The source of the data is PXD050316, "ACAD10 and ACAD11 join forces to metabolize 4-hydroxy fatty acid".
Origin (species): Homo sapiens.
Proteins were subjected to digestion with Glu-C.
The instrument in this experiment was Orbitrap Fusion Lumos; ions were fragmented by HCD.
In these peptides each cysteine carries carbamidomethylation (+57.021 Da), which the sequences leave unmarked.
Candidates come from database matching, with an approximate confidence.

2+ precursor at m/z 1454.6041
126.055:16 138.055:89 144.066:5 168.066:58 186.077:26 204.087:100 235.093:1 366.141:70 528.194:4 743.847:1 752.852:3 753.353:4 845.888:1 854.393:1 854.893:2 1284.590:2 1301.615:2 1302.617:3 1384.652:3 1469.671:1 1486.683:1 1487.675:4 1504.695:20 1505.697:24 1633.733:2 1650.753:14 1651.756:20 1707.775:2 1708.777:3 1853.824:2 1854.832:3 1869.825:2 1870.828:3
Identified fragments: no ion series assigned
Sequence: not identified